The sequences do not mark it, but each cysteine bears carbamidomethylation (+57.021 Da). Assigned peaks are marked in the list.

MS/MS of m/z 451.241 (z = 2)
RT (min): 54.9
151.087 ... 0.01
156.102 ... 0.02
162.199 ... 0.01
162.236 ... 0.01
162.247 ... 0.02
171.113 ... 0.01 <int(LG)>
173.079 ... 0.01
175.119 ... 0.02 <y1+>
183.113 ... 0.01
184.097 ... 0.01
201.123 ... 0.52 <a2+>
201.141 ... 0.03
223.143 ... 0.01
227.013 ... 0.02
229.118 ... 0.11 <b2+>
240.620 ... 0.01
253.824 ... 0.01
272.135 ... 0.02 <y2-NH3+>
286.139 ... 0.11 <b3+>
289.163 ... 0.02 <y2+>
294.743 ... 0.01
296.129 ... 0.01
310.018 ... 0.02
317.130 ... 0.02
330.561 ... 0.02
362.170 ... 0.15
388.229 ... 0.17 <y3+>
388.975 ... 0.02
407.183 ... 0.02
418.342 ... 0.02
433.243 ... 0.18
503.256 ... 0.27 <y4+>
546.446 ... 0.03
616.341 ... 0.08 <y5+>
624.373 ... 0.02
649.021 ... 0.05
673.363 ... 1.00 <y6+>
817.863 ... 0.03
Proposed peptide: DLGLDVNR
How sure: 99%
PTMs: none; Elemental formula: C37H64N12O14; Calculated monoisotopic mass: 900.4665 Da; Bonds covered: 6 of 7; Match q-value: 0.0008; Observed mass: 900.467 Da

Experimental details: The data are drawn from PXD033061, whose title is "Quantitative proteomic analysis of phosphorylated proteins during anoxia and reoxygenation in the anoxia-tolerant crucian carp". Sampled organism(s): Carassius carassius. The sample: material: brain; extract: phosphopeptides (TiO2 enrichment). Cleavage enzyme: trypsin. Run on Q Exactive.